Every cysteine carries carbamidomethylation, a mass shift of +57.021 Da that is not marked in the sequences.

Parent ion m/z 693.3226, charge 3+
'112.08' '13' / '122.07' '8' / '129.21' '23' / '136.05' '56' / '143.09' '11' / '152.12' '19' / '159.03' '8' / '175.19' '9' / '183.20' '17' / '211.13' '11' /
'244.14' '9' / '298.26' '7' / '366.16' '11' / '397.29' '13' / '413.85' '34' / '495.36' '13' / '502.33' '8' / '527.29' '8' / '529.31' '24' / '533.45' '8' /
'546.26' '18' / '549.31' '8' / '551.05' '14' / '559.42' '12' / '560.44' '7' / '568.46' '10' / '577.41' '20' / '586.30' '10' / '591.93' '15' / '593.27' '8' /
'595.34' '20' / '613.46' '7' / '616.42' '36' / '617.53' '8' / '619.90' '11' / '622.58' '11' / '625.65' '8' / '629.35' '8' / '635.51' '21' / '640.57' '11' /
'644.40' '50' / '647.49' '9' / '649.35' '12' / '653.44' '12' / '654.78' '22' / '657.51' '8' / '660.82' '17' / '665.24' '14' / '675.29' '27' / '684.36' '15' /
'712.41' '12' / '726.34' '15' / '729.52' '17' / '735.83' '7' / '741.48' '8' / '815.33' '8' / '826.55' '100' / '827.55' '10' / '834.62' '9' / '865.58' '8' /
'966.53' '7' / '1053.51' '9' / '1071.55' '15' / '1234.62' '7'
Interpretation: SRSS(ph)SVGSSSSYPISPAVSR (0.25); or SRS(ph)SSVGSSSSYPISPAVSR (0.25); or S(ph)RSSSVGSSSSYPISPAVSR (0.25); or SRSSS(ph)VGSSSSYPISPAVSR (0.15)
From protein: Plectin (PLEC, Q15149) | Protein's organism: Homo sapiens | Measured neutral mass: 2076.946 Da
Labelled peaks for the first candidate: 175.19 -> y1, 529.31 -> y5, 616.42 -> y6, 729.52 -> y7, 826.55 -> y8, 413.85 -> y8^2, 495.36 -> y9^2, 684.36 -> b6, 741.48 -> b7, 675.29 -> b13^2, 712.41 -> y7-17, 865.58 -> y17-18^2, 586.30 -> b6-98, 1234.62 -> b12-18, 726.34 -> b15-98^2, 244.14 -> b2 or b5-98^2, 136.05 -> imm(Y), 617.53 -> y6 13C, 827.55 -> y8 13C

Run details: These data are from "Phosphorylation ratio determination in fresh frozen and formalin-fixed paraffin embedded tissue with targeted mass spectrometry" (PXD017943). Species sampled: Homo sapiens. The sample: material: formalin-fixed paraffin-embedded brain tissue; clinical group: glioblastoma multiforme. Recorded on Orbitrap Fusion Lumos. Fragment m/z values are accurate only to about 0.5.